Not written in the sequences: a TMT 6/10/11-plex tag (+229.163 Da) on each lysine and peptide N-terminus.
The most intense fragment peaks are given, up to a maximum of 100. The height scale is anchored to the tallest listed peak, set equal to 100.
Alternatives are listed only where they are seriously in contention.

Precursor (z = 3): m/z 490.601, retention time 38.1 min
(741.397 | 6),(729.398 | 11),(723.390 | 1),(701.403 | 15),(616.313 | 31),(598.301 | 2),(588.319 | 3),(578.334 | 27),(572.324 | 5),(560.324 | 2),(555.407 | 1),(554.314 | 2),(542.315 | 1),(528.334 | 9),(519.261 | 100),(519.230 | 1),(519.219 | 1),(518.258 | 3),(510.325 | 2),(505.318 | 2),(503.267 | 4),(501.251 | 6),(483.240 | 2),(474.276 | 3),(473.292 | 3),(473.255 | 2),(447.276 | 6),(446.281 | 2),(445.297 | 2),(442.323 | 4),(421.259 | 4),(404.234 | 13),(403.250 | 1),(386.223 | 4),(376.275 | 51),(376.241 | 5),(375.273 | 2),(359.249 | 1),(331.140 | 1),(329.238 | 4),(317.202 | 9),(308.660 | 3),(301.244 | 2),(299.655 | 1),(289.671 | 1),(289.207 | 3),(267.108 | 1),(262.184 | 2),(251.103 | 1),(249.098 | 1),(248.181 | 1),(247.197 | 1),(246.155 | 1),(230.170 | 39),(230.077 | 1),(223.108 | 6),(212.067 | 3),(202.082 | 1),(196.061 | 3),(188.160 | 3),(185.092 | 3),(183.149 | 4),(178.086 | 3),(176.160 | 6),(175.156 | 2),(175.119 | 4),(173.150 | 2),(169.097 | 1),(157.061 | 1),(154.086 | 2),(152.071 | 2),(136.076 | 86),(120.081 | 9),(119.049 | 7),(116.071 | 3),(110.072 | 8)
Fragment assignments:
m/z 376.275: y1 +K
m/z 246.155: y2++ +N[Deamidated]
m/z 578.334: y3 +S
m/z 289.671: y3++
m/z 741.397: y4 +Y
m/z 317.202: b1 +S
m/z 404.234: b2 +S
m/z 519.261: b3 +D
m/z 616.313: b4 +P
m/z 729.398: b5 +I
m/z 359.249: y1-NH3
m/z 473.292: y2-H2O
m/z 474.276: y2-NH3
m/z 560.324: y3-H2O
m/z 723.390: y4-H2O
m/z 386.223: b2-H2O
m/z 501.251: b3-H2O
m/z 598.301: b4-H2O
m/z 289.207: a1
m/z 376.241: a2
m/z 588.319: a4
m/z 701.403: a5
m/z 223.108: int YS-CO
m/z 251.103: int YS
m/z 136.076: Imm-Y
m/z 230.170: tag ion
Ranking: {"SSDPIYSN[Deamidated]K": "99%"}
Modified residues: deamidation on N8
Share of listed intensity explained: 75%
Bonds covered: 8 of 8
Neutral mass: 1468.781 Da
Stretches of unproven order: none

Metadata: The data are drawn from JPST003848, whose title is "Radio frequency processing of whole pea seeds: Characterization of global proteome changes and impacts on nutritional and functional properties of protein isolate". Sample origin: Lathyrus oleraceus subsp. oleraceus. Sample details: material: seed protein isolate. The sample was digested using trypsin. Acquisition details: instrument Q Exactive, fragmentation HCD.